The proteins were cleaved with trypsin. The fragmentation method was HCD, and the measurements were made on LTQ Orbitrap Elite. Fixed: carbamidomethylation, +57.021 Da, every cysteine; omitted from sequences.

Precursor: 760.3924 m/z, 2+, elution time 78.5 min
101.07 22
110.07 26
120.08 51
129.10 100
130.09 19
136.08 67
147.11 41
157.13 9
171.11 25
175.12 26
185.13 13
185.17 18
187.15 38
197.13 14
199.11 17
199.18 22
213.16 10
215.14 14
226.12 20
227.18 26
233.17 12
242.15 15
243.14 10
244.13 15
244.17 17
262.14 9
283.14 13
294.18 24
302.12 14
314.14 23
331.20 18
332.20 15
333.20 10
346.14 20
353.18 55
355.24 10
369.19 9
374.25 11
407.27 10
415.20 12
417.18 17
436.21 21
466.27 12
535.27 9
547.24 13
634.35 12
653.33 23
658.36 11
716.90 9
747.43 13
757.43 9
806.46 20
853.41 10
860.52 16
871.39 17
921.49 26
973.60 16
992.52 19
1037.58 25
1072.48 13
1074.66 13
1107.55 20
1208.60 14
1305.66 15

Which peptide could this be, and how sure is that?
TIPTDAN[Deamidated]GNYIAIR
Assignment confidence: 0.98

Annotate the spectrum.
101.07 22 ?
110.07 26 ?
120.08 51 ?
129.10 100 ?
130.09 19 ?
136.08 67 imm Y
147.11 41 ?
157.13 9 ?
171.11 25 ?
175.12 26 y1
185.13 13 ?
185.17 18 ?
187.15 38 a2
197.13 14 b2-H2O
199.11 17 ?
199.18 22 ?
213.16 10 ?
215.14 14 b2
226.12 20 ?
227.18 26 ?
233.17 12 ?
242.15 15 ?
243.14 10 ?
244.13 15 ?
244.17 17 ?
262.14 9 ?
283.14 13 ?
294.18 24 b3-H2O
302.12 14 ?
314.14 23 PTD internal
331.20 18 ?
332.20 15 ?
333.20 10 ?
346.14 20 ?
353.18 55 ?
355.24 10 ?
369.19 9 ?
374.25 11 ?
407.27 10 ?
415.20 12 ?
417.18 17 ?
436.21 21 ?
466.27 12 ?
535.27 9 ?
547.24 13 ?
634.35 12 ?
653.33 23 y12 2+
658.36 11 ?
716.90 9 ?
747.43 13 ?
757.43 9 ?
806.46 20 y7
853.41 10 ?
860.52 16 ?
871.39 17 ?
921.49 26 y8
973.60 16 ?
992.52 19 y9
1037.58 25 ?
1072.48 13 ?
1074.66 13 ?
1107.55 20 y10
1208.60 14 y11
1305.66 15 y12

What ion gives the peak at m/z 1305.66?
At m/z 1305.66 the ion is y12, which denotes the last 12 residues (PTDANGNYIAIR), charge 1+.

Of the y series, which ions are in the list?
y1, y7, y8, y9, y10, y11 and y12.

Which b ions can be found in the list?
b2.